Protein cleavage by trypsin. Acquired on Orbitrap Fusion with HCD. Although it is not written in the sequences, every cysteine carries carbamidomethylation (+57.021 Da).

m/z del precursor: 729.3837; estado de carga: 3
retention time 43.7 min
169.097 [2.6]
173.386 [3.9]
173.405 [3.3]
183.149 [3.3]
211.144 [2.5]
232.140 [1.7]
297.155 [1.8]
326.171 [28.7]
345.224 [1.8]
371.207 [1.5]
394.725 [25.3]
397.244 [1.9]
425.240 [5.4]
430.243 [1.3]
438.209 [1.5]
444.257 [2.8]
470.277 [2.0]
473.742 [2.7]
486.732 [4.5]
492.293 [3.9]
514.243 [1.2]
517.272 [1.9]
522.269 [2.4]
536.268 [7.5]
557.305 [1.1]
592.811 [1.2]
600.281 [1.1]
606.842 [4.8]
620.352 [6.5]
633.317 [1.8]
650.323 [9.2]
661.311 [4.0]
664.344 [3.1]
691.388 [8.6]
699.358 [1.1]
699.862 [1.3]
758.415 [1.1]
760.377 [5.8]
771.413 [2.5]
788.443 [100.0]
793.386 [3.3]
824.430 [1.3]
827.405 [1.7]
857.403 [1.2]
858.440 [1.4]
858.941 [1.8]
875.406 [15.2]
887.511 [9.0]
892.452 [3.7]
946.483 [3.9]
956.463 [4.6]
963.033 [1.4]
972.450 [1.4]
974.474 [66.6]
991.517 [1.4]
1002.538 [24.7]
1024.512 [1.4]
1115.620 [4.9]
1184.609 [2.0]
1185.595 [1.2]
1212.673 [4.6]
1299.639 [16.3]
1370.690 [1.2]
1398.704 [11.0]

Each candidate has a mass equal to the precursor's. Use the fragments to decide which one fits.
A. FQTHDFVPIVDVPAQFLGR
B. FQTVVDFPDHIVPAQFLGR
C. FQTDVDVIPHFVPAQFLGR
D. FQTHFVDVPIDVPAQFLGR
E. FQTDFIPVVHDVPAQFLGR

(D)
Counting the matched b and y ions gives 21 for A, 13 for B, 13 for C, 26 for D and 16 for E.

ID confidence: 0.99
Ion assignments: {"int. PA": 169.097, "int. PI-CO": 183.149, "int. PI": 211.144, "y2": 232.140, "int. PAQ": 297.155, "int. PID": 326.171, "y3": 345.224, "y7^2": 394.725, "int. DVPI": 425.240, "b7^2": 438.209, "y8^2": 444.257, "y4": 492.293, "b4": 514.243, "b9^2": 536.268, "int. PAQFL": 557.305, "b10^2": 592.811, "y11^2": 606.842, "y5": 620.352, "a5": 633.317, "b11^2": 650.323, "b5": 661.311, "y6": 691.388, "b12^2": 699.862, "b6": 760.377, "y7-NH3": 771.413, "y7": 788.443, "b7-H2O": 857.403, "b7": 875.406, "y8": 887.511, "a8": 946.483, "b8-H2O": 956.463, "b8": 974.474, "y9": 1002.538, "y10": 1115.620, "b10": 1184.609, "y11": 1212.673, "b11": 1299.639, "b12": 1398.704}